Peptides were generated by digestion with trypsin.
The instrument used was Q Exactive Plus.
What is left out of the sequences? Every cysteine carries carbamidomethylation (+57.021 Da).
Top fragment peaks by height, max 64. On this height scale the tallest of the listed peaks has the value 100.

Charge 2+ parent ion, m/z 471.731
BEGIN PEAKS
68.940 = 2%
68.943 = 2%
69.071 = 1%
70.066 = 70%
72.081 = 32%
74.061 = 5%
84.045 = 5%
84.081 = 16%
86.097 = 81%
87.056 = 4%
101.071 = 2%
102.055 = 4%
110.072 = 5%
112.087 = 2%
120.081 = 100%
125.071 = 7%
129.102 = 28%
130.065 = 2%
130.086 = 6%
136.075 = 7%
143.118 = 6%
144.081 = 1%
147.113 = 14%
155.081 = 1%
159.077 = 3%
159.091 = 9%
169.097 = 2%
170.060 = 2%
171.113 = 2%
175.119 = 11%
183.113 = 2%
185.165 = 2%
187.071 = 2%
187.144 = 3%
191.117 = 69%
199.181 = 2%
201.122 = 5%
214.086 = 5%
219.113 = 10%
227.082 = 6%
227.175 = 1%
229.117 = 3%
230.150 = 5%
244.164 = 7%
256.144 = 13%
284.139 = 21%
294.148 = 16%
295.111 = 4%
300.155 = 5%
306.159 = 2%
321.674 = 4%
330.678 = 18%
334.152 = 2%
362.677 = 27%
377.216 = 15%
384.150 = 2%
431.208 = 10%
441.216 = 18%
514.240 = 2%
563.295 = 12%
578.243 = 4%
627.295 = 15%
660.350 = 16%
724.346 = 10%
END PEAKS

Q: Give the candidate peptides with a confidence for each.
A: AFPWFM(+15.99)K - 98%

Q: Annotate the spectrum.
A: 70.066 = imm(P); 84.081 = imm(K-NH3); 120.081 = imm(F); 129.102 = y1-H2O; 130.086 = y1-NH3; 147.113 = y1; 159.091 = imm(W); 191.117 = a2; 219.113 = b2; 230.150 = y2-CH4SO; 256.144 = int. PW-CO; 284.139 = int. PW; 294.148 = y2; 295.111 = int. FM(+15.99); 306.159 = int. WF-CO; 330.678 = y5-CH4SO^2+; 334.152 = int. WF; 362.677 = y5^2+; 377.216 = y3-CH4SO; 431.208 = int. FPW; 441.216 = y3; 563.295 = y4-CH4SO; 578.243 = int. PWFM(+15.99); 627.295 = y4; 660.350 = y5-CH4SO; 724.346 = y5